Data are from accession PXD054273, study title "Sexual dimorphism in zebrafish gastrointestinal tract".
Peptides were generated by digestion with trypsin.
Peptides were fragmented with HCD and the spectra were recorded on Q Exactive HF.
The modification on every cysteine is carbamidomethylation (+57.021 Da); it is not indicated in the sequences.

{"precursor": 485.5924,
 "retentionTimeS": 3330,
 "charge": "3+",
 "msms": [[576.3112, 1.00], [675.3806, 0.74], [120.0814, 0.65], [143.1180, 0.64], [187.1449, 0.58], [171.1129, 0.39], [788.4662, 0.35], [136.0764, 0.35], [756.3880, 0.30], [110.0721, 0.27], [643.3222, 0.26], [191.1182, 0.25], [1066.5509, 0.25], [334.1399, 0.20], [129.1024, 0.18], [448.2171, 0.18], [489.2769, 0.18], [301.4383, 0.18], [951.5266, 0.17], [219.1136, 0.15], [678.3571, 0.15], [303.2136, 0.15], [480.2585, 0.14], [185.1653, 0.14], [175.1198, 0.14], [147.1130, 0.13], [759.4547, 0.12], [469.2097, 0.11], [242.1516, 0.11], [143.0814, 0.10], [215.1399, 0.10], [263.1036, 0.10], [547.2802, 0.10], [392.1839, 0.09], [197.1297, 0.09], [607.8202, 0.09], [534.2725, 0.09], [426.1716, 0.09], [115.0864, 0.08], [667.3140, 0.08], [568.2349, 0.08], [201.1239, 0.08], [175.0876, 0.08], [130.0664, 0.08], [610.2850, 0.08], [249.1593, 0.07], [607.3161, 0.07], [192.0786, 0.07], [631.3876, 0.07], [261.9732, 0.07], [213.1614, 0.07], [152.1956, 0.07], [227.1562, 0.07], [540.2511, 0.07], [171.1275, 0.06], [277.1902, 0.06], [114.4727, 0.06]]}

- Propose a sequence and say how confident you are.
  VAAFDYLVSADRK [0.99]

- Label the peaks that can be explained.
  - 576.3112: y5
- 675.3806: y6
- 120.0814: imm(F)
- 143.1180: a2
- 171.1129: b2
- 788.4662: y7
- 136.0764: imm(Y)
- 191.1182: AF-28 internal
- 1066.5509: y9
- 334.1399: AFD internal
- 129.1024: y1-18
- 489.2769: y4
- 951.5266: y8
- 219.1136: AF internal
- 678.3571: y12^2+
- 303.2136: y2
- 185.1653: LV-28 internal
- 147.1130: y1
- 242.1516: b3
- 143.0814: AA internal
- 263.1036: FD internal
- 392.1839: DYL internal
- 607.8202: y10^2+ iso1
- 115.0864: AA-28 internal
- 667.3140: b6
- 607.3161: y10^2+
- 213.1614: LV internal

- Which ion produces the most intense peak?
  m/z 576.3112 is labelled y5, which refers to the last 5 residues (SADRK), charge 1+.